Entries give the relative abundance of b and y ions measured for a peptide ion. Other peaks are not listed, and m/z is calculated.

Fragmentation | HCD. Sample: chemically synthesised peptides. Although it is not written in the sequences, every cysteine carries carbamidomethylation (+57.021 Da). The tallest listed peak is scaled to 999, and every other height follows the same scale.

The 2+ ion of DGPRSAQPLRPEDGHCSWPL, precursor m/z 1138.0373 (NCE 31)
    229.155 : 15 y2
    415.234 : 7 y3
    426.210 : 7 b4
    513.242 : 3 b5
    584.279 : 7 b6
    652.839 : 37 b12^2
    710.352 : 69 b13^2
    712.337 : 12 b7
    799.356 : 4 y6
    807.393 : 7 b15^2
    856.377 : 89 y7
    887.408 : 7 b16^2
    930.924 : 10 b17^2
    971.404 : 9 y8
    1023.964 : 46 b18^2
    1052.013 : 12 y18^2
    1078.575 : 11 b10
    1080.524 : 999 y19^2
    1197.499 : 12 y10
    1304.671 : 26 b12
    1419.698 : 30 b13

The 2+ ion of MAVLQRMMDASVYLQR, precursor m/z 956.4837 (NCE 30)
    175.119 : 231 y1
    203.085 : 48 b2
    302.153 : 126 b3
    579.325 : 39 y4
    699.397 : 29 b6
    765.425 : 33 y6
    836.462 : 999 y7
    1076.505 : 848 b9
    1082.530 : 30 y9
    1213.570 : 130 y10
    1234.574 : 42 b11
    1333.642 : 106 b12

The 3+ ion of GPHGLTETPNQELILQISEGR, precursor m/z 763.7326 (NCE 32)
    155.081 : 29 b2
    175.119 : 82 y1
    181.095 : 13 y3^2
    232.140 : 225 y2
    292.140 : 54 b3
    345.182 : 19 y6^2
    349.162 : 41 b4
    361.183 : 129 y3
    397.196 : 23 b8^2
    401.725 : 19 y7^2
    445.722 : 20 b9^2
    448.215 : 506 y4
    462.246 : 121 b5
    502.743 : 66 b10^2
    561.299 : 485 y5
    563.294 : 79 b6
    566.773 : 162 b11^2
    631.294 : 342 b12^2
    687.836 : 192 b13^2
    689.358 : 645 y6
    692.336 : 127 b7
    744.378 : 64 b14^2
    748.907 : 25 y13^2
    793.384 : 440 b8
    802.442 : 999 y7
    915.526 : 512 y8
    1004.480 : 82 b10
    1028.610 : 279 y9
    1132.538 : 33 b11
    1157.652 : 142 y10
    1261.581 : 85 b12
    1285.711 : 19 y11
    1374.665 : 62 b13

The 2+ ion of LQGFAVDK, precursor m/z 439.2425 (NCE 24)
    147.113 : 95 y1
    242.150 : 304 b2
    262.140 : 75 y2
    299.171 : 38 b3
    361.208 : 40 y3
    382.701 : 80 y7^2
    432.245 : 71 y4
    579.314 : 50 y5
    616.345 : 15 b6
    636.335 : 999 y6
    764.394 : 209 y7

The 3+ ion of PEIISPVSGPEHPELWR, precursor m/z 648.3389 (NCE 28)
    175.119 : 47 y1
    227.103 : 879 b2
    340.187 : 605 b3
    350.692 : 23 y5^2
    361.198 : 28 y2
    419.222 : 31 y6^2
    453.271 : 125 b4
    474.282 : 40 y3
    532.270 : 68 y8^2
    540.303 : 105 b5
    560.780 : 109 y9^2
    603.325 : 6 y4
    604.296 : 220 y10^2
    622.320 : 21 b12^2
    637.356 : 6 b6
    653.831 : 62 y11^2
    700.378 : 343 y5
    702.357 : 987 y12^2
    736.424 : 7 b7
    745.873 : 999 y13^2
    802.415 : 412 y14^2
    823.456 : 6 b8
    837.437 : 84 y6
    858.957 : 389 y15^2
    880.477 : 6 b9
    923.478 : 121 y16^2
    1063.532 : 91 y8
    1106.573 : 14 b11
    1120.553 : 104 y9
    1207.585 : 137 y10
    1306.654 : 25 y11
    1403.707 : 43 y12
    1490.739 : 16 y13

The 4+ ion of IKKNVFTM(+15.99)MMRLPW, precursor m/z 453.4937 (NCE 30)
    205.097 : 239 y1
    242.186 : 56 b2
    302.150 : 302 y2
    365.734 : 81 b6^2
    415.234 : 32 y3
    416.258 : 167 b7^2
    466.247 : 999 b11^3
    484.324 : 32 b4
    489.776 : 184 b8^2
    503.942 : 214 b12^3
    555.296 : 50 b9^2
    571.335 : 261 y4
    583.393 : 46 b5
    620.816 : 48 b10^2
    698.867 : 324 b11^2
    702.376 : 218 y5
    755.409 : 86 b12^2
    833.416 : 120 y6

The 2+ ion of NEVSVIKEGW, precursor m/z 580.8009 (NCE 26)
    205.097 : 58 y1
    244.093 : 846 b2
    262.119 : 41 y2
    343.161 : 466 b3
    366.208 : 4 y6^2
    391.161 : 18 y3
    409.724 : 6 y7^2
    430.193 : 78 b4
    459.258 : 22 y8^2
    519.256 : 247 y4
    523.779 : 6 y9^2
    529.262 : 33 b5
    632.340 : 391 y5
    642.346 : 23 b6
    731.409 : 190 y6
    818.441 : 999 y7
    899.483 : 49 b8
    917.509 : 564 y8
    956.505 : 44 b9
    1046.552 : 9 y9

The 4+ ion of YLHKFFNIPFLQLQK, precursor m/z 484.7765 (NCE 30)
    147.113 : 628 y1
    258.661 : 98 y4^2
    275.171 : 272 y2
    388.255 : 807 y3
    414.214 : 238 b3
    475.748 : 291 b7^2
    516.314 : 999 y4
    532.290 : 884 b8^2
    580.816 : 584 b9^2
    629.398 : 609 y5
    654.350 : 592 b10^2
    836.445 : 83 b6
    950.488 : 134 b7
    1063.572 : 279 b8

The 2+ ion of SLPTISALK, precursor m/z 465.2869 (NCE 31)
    147.113 : 83 y1
    201.123 : 133 b2
    260.197 : 24 y2
    331.234 : 16 y3
    365.229 : 999 y7^2
    399.224 : 19 b4
    418.266 : 64 y4
    531.350 : 123 y5
    632.398 : 158 y6
    729.451 : 476 y7

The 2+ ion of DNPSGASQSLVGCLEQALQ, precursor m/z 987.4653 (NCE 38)
    147.076 : 999 y1
    230.077 : 237 b2
    260.160 : 504 y2
    327.130 : 42 b3
    331.198 : 44 y3
    414.162 : 67 b4
    459.256 : 35 y4
    471.183 : 40 b5
    542.221 : 174 b6
    629.253 : 59 b7
    757.311 : 45 b8
    844.343 : 63 b9
    957.427 : 55 b10
    1056.496 : 58 b11
    1113.517 : 35 b12

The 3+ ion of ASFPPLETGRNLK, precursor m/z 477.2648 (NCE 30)
    147.113 : 24 y1
    159.076 : 37 b2
    344.709 : 6 y6^2
    409.230 : 6 y7^2
    465.772 : 32 y8^2
    514.298 : 420 y9^2
    562.825 : 999 y10^2
    587.362 : 16 y5
    636.359 : 55 y11^2
    679.875 : 15 y12^2
    688.410 : 39 y6
    817.453 : 60 y7
    930.537 : 39 y8
    1027.589 : 138 y9
    1124.642 : 3 y10

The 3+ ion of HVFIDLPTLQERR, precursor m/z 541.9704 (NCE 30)
    166.114 : 46 y2^2
    175.119 : 31 y1
    237.135 : 259 b2
    294.664 : 2 y4^2
    331.220 : 32 y2
    351.206 : 2 y5^2
    363.203 : 2 b6^2
    384.203 : 22 b3
    450.257 : 46 y7^2
    460.263 : 2 y3
    497.287 : 8 b4
    506.799 : 429 y8^2
    564.312 : 50 y9^2
    588.321 : 10 y4
    612.314 : 53 b5
    620.854 : 76 y10^2
    694.388 : 999 y11^2
    701.405 : 2 y5
    725.396 : 28 b12^2
    725.398 : 28 b6
    743.922 : 296 y12^2
    899.506 : 22 y7
    1012.590 : 2 y8
    1127.617 : 6 y9
    1293.684 : 6 b11